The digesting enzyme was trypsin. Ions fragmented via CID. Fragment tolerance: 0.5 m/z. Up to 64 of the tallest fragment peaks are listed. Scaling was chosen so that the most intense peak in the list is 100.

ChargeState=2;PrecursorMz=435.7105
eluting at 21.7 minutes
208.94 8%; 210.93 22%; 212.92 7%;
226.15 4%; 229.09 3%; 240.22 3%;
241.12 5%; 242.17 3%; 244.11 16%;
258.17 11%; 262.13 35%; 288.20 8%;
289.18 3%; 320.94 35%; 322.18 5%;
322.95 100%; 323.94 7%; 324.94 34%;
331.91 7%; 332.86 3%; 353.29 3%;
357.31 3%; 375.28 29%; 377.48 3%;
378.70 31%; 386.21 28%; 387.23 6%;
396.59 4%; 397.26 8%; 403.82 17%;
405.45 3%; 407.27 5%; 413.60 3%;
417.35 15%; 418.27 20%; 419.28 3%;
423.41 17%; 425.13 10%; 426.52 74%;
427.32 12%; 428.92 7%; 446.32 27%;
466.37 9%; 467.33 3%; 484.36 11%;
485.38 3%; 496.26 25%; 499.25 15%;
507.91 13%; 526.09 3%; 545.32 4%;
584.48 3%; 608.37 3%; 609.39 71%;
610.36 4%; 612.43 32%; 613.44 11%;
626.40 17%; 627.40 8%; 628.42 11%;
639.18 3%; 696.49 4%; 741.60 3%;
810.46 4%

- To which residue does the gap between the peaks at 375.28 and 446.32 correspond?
  Subtraction gives 71.04, which matches the residue mass of alanine (A) (71.04).

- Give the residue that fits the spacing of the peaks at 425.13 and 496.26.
  The separation is 71.13, consistent with alanine (A) at residue mass 71.04.

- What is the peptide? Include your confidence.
  GGM[Oxidation]YAISR (confidence 0.99)

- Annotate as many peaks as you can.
  375.28 = y(3), 446.32 = y(4), 609.39 = y(5), 378.70 = y(6)++, 425.13 = b(4), 496.26 = b(5), 696.49 = b(7), 357.31 = y(3)-H2O, 244.11 = b(3)-H2O, 262.13 = b(3) or y(2), 426.52 = precursor-H2O++, 610.36 = y(5) isotope

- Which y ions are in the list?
  y3, y4, y5 and y6.

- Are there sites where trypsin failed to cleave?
  No, none.

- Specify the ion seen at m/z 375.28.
  mz=375.28; ion=y(3); description=the last 3 residues (ISR), charge 1+

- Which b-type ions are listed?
  b4, b5 and b7.